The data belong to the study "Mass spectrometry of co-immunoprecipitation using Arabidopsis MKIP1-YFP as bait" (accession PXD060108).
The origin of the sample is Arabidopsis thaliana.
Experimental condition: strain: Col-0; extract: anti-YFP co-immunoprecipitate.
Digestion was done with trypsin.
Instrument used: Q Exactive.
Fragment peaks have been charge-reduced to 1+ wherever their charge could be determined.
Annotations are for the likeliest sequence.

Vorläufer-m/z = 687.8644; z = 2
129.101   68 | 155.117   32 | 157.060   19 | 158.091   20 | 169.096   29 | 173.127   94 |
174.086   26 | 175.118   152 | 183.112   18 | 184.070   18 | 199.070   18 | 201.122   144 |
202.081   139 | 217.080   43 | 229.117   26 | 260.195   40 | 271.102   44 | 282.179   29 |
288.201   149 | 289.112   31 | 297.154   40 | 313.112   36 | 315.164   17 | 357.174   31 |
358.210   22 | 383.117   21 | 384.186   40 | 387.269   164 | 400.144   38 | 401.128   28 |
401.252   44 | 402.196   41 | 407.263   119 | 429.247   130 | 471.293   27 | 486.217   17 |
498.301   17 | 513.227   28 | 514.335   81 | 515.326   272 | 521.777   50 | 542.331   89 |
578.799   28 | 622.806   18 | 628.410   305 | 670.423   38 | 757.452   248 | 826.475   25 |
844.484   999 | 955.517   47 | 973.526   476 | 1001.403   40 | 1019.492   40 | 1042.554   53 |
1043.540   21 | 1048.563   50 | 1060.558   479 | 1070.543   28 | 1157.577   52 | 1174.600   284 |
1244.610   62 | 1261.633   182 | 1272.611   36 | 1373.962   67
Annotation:
ion	m/z
y1	175.118
y2	288.201
y3	387.269
y4	515.326
y5	628.410
y6	757.452
y7	844.484
y8	973.526
y9	1060.558
y10	1174.600
y11	1261.633
b2	201.122
b3	315.164
b4	402.196
y1-NH3	158.091
y4-NH3	498.301
y7-H2O	826.475
y8-H2O	955.517
y9-H2O	1042.554
y9-NH3	1043.540
y9-H2O++	521.777
y10-NH3	1157.577
y10-H2O++	578.799
y11-NH3	1244.610
y11-NH3++	622.806
b2-H2O	183.112
b3-H2O	297.154
b4-H2O	384.186
b5-H2O	513.227
a2	173.127
int(SN-CO)	174.086
int(SN-H2O)	184.070
int(SE-H2O)	199.070
int(SN)	202.081
int(SE)	217.080
int(SNS-H2O)	271.102
int(SNS)	289.112
Putative IDs: {"LSNSESEIQVLR": "almost certain"}
Chemical formula: C57H99N17O22; Calculated mass: 1373.7151 Da; Error: -0.6 ppm; Matched intensity: 80%; Neutral mass: 1373.714 Da; Stretches of unproven order: none